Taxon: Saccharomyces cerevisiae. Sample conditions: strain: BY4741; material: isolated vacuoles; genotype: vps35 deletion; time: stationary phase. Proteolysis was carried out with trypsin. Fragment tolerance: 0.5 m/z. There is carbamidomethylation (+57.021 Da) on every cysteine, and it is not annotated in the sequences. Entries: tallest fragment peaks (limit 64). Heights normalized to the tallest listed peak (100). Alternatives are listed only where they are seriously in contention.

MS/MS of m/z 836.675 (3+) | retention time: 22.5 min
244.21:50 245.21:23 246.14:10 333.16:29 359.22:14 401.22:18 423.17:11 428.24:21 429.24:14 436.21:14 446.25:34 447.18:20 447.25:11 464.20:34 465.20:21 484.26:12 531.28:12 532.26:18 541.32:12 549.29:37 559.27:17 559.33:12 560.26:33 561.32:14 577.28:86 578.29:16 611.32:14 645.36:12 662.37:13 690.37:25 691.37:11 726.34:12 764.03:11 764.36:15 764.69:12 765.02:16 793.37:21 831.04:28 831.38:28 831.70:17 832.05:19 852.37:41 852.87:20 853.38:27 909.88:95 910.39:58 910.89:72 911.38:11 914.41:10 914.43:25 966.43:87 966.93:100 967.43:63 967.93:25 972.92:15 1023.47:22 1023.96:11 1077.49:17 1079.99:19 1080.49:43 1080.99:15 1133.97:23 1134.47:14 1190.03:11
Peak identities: 244.21 [y2]; 359.22 [y3]; 611.32 [y5]; 726.34 [y6]; 914.43 [y8]; 1077.49 [y9]; 852.37 [y14²⁺]; 909.88 [y15²⁺]; 966.43 [y16²⁺]; 1079.99 [y18²⁺]; 764.36 [y19³⁺]; 793.37 [y20³⁺]; 464.20 [b4]; 577.28 [b5]; 690.37 [b6]; 446.25 [b4-H2O]; 559.27 [b5-H2O]; 560.26 [b5-NH3]; 436.21 [a4]; 662.37 [a6]; 549.29 [a5 or y13³⁺]; 831.04 [prec-H2O³⁺]; 561.32 [b5-NH3 isotope]; 578.29 [b5 isotope]; 691.37 [b6 isotope]
Best candidate: MSMNLIDGFDCFYSTDDHDPK - 0.99
Modified residues: only the fixed ones; Calculated mass: 2507.0079 Da; Intensity explained: 46%; Backbone bonds with an ion: 13 of 20; Protein's organism: Saccharomyces cerevisiae; Precursor neutral mass: 2507.003 Da; Order not shown by the fragments: G8-F12, S14-T15, D17-H18, P20-K21